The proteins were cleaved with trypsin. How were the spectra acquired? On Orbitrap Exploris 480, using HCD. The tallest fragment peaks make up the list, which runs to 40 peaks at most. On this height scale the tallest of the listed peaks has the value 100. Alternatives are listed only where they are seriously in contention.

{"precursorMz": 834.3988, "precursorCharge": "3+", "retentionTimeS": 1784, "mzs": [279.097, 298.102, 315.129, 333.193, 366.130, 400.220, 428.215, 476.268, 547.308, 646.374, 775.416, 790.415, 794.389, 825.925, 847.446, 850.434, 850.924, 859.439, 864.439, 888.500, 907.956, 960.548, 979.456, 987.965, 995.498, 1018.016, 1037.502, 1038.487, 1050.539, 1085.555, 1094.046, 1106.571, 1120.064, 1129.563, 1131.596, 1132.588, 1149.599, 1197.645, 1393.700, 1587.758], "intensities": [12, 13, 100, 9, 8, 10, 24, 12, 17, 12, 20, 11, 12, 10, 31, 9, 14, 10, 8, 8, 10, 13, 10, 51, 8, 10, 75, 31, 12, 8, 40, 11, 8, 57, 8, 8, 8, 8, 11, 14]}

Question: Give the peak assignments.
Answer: y4 (476.268), y5 (547.308), y6 (646.374), y7 (775.416), y8 (888.500), y10 (1131.596), y12 (1393.700), y14 (1587.758), y14++ (794.389), y15++ (850.924), y16++ (907.956), y17++ (987.965), y18++ (1037.502), y19++ (1094.046), y20++ (1129.563), b3 (315.129), b4 (428.215), y17-NH3++ (979.456), b3-NH3 (298.102), a4 (400.220)

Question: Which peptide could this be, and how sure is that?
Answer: DQAIVC(cam)NIGHFDNEIEVASLEK (90%)

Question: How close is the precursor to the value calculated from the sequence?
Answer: That is an error of -6.3 ppm, since the calculated m/z is 834.4041.